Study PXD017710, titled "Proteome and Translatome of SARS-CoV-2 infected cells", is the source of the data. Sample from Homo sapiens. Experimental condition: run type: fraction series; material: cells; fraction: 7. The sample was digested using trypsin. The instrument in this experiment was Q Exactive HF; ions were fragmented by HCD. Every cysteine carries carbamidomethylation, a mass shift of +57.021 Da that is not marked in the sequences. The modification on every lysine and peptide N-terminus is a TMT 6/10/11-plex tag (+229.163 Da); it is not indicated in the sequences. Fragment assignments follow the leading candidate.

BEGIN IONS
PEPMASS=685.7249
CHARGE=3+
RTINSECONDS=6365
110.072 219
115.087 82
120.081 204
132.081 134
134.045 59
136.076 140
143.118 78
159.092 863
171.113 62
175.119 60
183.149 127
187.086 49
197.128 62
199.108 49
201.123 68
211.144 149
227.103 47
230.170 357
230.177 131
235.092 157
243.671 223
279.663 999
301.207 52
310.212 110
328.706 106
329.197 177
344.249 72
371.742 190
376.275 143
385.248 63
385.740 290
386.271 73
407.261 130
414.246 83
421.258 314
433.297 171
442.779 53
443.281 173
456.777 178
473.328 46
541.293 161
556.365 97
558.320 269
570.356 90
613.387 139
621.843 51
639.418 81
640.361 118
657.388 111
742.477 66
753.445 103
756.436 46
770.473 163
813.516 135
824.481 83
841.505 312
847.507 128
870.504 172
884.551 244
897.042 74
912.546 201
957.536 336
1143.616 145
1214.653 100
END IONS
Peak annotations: 134.045 y1 +D, 235.092 y2 +T, 870.504 y8, 957.536 y9 +S, 1143.616 y10 +W, 1214.653 y11 +A, 386.271 b1 +R, 558.320 b3 +GD, 279.663 b3 2+, 657.388 b4 +V, 329.197 b4 2+, 770.473 b5 +L, 385.740 b5 2+, 841.505 b6 +A, 421.258 b6 2+, 912.546 b7 +A, 456.777 b7 2+, 621.843 b10 2+ +WSG, 756.436 b12 2+ +IR, 541.293 b3-NH3, 640.361 b4-NH3, 753.445 b5-NH3, 824.481 b6-NH3, 742.477 a5, 813.516 a6, 884.551 a7, 143.118 internal GI-CO, 171.113 internal GI, 183.149 internal PL-CO, 201.123 internal VT, 211.144 internal PL, 310.212 internal PLV, 414.246 internal SGIR, 159.092 immonium W, 230.170 whole tag
Best match: RGDVLAAWSGIRPLVTD, near certain, 99%
Formula: C89[13C]4H152N25[15N]O26 | Calculated mass: 2054.1476 Da | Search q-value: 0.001 | Protein: Glycerol-3-phosphate dehydrogenase, mitochondrial (GPD2, P43304) | Position in protein: 391-407 | Taxon: Homo sapiens | Specificity: one end was not made by the enzyme | Order not fixed by the main ion series: G2-D3, I11-R12, P13-V15